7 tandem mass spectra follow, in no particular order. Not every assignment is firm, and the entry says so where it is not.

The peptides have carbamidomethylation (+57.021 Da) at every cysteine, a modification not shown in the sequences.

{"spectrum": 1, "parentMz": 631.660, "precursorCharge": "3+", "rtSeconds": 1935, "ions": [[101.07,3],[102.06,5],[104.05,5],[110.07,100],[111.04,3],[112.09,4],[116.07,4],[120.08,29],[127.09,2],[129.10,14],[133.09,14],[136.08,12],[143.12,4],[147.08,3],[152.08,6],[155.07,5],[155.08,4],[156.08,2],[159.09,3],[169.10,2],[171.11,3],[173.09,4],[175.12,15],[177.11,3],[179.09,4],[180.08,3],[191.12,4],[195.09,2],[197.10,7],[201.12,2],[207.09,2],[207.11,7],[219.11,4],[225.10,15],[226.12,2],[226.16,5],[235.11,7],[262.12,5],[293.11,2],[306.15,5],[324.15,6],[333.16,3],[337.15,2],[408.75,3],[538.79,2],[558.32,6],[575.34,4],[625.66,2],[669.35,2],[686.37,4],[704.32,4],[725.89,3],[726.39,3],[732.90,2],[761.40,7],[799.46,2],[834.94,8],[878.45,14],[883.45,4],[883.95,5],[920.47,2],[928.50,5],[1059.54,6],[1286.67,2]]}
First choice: HSFAFNIMEIQPFRR - 99%
Molecular formula: C87H129N25O21S
Calculated mass: 1891.9516 Da
Matched intensity: 70%
Peaks accounted for:
110.07	Imm-H
120.08	Imm-F
175.12	y1
225.10	b2
878.45	y14 2+
834.94	y13 2+
207.11	internal-SF-CO
761.40	y12 2+
235.11	internal-SF
197.10	a2
558.32	y4-NH3
1059.54	y8-NH3
104.05	Imm-M
306.15	internal-SFA
262.12	internal-FN
928.50	y7-NH3
102.06	Imm-E
191.12	internal-FA-CO
704.32	b6
575.34	y4
219.11	internal-FA
112.09	Imm-R-NH3
686.37	y5-NH3
101.07	Imm-Q
726.39	y11 2+ iso1
725.89	y11 2+
408.75	y6 2+
333.16	internal-AFN
799.46	y6-NH3
207.09	b2-H2O
1286.67	y10-NH3
625.66	p-H2O 3+
538.79	y8 2+
226.12	internal-QP

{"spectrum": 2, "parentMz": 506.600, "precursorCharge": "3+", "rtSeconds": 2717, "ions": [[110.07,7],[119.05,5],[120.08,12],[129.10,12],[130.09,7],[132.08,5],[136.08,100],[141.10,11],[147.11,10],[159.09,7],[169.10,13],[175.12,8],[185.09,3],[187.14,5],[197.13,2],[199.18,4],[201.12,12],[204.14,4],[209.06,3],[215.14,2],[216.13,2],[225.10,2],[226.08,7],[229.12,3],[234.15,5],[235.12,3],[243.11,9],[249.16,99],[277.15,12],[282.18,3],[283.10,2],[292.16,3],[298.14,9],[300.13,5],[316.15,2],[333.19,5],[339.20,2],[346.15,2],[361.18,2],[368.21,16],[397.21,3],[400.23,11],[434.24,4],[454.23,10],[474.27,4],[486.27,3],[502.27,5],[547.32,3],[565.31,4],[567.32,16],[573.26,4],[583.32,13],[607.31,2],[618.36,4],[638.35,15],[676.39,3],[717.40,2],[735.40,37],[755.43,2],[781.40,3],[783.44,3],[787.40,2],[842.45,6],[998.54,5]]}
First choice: YINQGVSHALTWK with an M+1 precursor - 45% or YIN[Deamidated]QGVSHALTWK - 25% or YINQ[Deamidated]GVSHALTWK - 15%
Peaks accounted for under the best match:
136.08	Imm-Y
249.16	a2
277.15	b2
129.10	y1-H2O
147.11	y1
243.11	internal-NQ
130.09	y1-NH3
110.07	Imm-H
159.09	Imm-W
842.45	y7
187.14	internal-LT-CO
300.13	internal-NQG
333.19	y2
998.54	y9
618.36	y5
434.24	y3
547.32	y4
225.10	internal-SH
755.43	y6
215.14	internal-LT
197.13	internal-LT-H2O

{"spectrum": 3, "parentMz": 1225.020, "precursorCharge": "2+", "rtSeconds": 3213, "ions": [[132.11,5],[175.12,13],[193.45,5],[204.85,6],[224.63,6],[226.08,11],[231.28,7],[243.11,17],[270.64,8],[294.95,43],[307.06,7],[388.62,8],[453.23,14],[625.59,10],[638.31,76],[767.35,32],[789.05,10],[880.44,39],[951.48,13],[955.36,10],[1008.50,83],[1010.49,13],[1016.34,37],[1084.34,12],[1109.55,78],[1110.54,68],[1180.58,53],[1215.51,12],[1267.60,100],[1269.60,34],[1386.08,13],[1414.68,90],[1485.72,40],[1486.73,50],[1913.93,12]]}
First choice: QGQCGSCWAFSATGALEGQMFR - 99%
Molecular formula: C103H153N31O33S3
Calculated mass: 2448.0409 Da
Matched intensity: 66%
Peaks accounted for:
1267.60	y12
1414.68	y13
1008.50	y9
1109.55	y10
638.31	y5
1180.58	y11
1486.73	y14 iso1
1485.72	y14
880.44	y7
767.35	y6
453.23	y3
175.12	y1
951.48	y8

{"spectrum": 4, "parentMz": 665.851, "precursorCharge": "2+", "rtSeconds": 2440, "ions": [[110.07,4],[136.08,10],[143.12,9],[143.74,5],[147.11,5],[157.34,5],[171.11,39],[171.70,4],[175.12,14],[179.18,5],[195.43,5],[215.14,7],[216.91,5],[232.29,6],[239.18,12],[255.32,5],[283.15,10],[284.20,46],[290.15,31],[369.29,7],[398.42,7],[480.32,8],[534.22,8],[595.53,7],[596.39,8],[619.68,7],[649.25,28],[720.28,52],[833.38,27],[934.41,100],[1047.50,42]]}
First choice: VALLTLADEDDR - 99%
Molecular formula: C56H95N15O22
Calculated mass: 1329.6776 Da
Matched intensity: 78%
Peaks accounted for:
934.41	y8
720.28	y6
284.20	b3
1047.50	y9
171.11	b2
290.15	y2
649.25	y5
833.38	y7
175.12	y1
143.12	a2
534.22	y4
480.32	b5-H2O
215.14	internal-LT

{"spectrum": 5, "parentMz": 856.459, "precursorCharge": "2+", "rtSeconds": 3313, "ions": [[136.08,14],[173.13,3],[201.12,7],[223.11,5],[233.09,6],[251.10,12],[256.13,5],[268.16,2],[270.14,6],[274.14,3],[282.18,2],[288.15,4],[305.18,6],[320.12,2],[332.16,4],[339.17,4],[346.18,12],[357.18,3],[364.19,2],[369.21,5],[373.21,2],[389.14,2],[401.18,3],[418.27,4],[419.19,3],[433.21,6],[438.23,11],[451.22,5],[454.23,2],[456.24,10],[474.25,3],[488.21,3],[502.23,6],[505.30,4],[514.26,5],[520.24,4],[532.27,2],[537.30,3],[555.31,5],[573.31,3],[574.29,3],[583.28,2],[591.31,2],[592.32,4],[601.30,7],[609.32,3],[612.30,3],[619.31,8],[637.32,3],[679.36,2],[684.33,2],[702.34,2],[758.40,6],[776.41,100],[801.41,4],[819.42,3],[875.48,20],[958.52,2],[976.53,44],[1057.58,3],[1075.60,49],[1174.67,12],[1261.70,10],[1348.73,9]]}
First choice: YSLSSVVTVPSSSLGTK - 99%
Molecular formula: C75H126N18O27
Calculated mass: 1710.9040 Da
Matched intensity: 77%
Peaks accounted for:
776.41	y8
1075.60	y11
976.53	y10
875.48	y9
136.08	Imm-Y
251.10	b2
346.18	b3-H2O
1174.67	y12
1261.70	y13
1348.73	y14
619.31	b6-H2O
201.12	internal-SL
758.40	y8-H2O
233.09	b2-H2O
433.21	b4-H2O
305.18	y3
451.22	b4
223.11	a2
256.13	internal-SSV-H2O
592.32	y6
288.15	y3-NH3
418.27	y4
520.24	b5-H2O
819.42	b8-H2O
637.32	b6
173.13	internal-SL-CO
1057.58	y11-H2O
274.14	internal-SSV
609.32	a6
364.19	b3
373.21	internal-SSVV
679.36	y7
958.52	y10-H2O

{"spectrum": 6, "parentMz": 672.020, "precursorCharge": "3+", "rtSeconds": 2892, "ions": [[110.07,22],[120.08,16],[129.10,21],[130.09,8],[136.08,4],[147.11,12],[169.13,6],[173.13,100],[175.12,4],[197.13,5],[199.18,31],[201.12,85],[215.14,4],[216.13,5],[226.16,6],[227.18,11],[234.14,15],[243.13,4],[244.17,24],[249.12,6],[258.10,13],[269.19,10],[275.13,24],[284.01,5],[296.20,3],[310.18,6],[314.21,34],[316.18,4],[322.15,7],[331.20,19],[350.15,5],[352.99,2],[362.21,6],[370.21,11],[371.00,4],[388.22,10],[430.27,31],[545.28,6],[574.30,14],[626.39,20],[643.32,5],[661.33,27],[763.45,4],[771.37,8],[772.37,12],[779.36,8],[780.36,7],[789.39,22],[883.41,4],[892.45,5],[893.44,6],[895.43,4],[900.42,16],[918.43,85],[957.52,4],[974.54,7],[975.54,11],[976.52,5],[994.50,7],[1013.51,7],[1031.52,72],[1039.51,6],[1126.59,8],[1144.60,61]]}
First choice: [Carbamyl]-MGPKGRTVIIEQSWGSPK - 98%
Molecular formula: C88H144N26O26S
Calculated mass: 2013.0466 Da
Matched intensity: 70%
Peaks accounted for:
173.13	internal-TV-CO
918.43	y8
201.12	internal-TV
1031.52	y9
1144.60	y10
314.21	internal-TVI
199.18	internal-II-CO
661.33	y6
244.17	y2
789.39	y7
129.10	y1-H2O
331.20	y3
900.42	y8-H2O
574.30	y5
772.37	y7-NH3
147.11	y1
370.21	y4-H2O
227.18	internal-II
388.22	y4
771.37	y7-H2O
130.09	y1-NH3
1126.59	y10-H2O
1013.51	y9-H2O
226.16	y2-H2O
643.32	y6-H2O
243.13	internal-IE
215.14	internal-IE-CO
296.20	internal-TVI-H2O

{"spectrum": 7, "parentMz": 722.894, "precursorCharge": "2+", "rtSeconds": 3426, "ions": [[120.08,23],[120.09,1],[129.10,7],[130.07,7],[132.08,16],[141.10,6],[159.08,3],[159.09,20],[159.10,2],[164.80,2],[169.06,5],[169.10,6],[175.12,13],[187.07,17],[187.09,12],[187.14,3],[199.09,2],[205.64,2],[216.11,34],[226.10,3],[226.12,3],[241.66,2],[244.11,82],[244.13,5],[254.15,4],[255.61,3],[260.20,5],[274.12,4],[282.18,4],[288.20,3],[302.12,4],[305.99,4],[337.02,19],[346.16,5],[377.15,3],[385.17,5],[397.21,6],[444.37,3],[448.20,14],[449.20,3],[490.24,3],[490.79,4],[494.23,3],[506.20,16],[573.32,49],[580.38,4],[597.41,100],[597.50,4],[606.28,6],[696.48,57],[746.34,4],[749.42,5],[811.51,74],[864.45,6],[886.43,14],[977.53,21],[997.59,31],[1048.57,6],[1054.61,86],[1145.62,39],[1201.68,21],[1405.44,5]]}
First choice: GWFGWDVPVILR - 99%
Molecular formula: C72H101N17O15
Calculated mass: 1443.7663 Da
Matched intensity: 64%
Peaks accounted for:
597.41	y5
1054.61	y9
244.11	b2
811.51	y7
696.48	y6
216.11	a2
997.59	y8
120.08	Imm-F
1201.68	y10
159.09	Imm-W
506.20	internal-FGWD
448.20	b4
175.12	y1
274.12	internal-WD-CO
490.79	y8-NH3 2+
302.12	internal-WD
580.38	y5-NH3
226.10	b2-H2O
288.20	y2

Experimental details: Organism(s): Homo sapiens. These are HCD spectra.